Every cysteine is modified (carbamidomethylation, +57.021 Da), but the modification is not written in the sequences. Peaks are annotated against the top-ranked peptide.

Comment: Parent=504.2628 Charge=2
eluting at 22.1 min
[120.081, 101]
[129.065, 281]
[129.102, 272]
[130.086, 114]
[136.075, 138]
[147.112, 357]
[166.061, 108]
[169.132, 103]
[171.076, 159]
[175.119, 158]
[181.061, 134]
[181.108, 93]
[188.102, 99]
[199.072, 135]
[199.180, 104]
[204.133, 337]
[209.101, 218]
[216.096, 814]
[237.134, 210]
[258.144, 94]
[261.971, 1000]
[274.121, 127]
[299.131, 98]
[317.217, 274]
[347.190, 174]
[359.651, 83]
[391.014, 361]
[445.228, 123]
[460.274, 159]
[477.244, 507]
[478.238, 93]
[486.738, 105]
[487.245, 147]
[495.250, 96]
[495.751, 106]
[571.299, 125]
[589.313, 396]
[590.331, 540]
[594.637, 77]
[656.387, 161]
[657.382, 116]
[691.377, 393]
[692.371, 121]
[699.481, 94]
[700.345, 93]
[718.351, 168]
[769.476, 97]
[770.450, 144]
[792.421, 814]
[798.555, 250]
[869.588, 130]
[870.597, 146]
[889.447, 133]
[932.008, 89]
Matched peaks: 147.11 (y1) | 204.13 (y2) | 317.22 (y3) | 477.24 (y4) | 590.33 (y5) | 691.38 (y6) | 792.42 (y7) | 216.10 (b2) | 129.10 (y1-H2O) | 130.09 (y1-NH3) | 889.45 (y8-NH3) | 445.23 (y8-NH3++) | 199.07 (b2-NH3) | 299.13 (b3-H2O) | 188.10 (a2) | 495.75 (p-NH3++) | 274.12 (int. IC)
Leading candidate: TNTTICLGK
Estimated confidence: 99%
PTMs: only the fixed ones
Calculated monoisotopic mass: 1006.5117 Da
Explained intensity: 45%
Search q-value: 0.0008
Protein match: Protein kinase domain-containing protein (scyl-1, Q23215)
Protein positions: 408-416
Neutral mass: 1006.511 Da

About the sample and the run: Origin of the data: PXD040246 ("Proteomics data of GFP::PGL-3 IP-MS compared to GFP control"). This one is from Caenorhabditis elegans. Sample conditions: material: embryos; treatment: heat stress (26 °C); extract: GFP-Trap immunoprecipitation. The enzyme used for digestion was trypsin. Mass spectrometer: Orbitrap Exploris 480. Fragmentation method: HCD.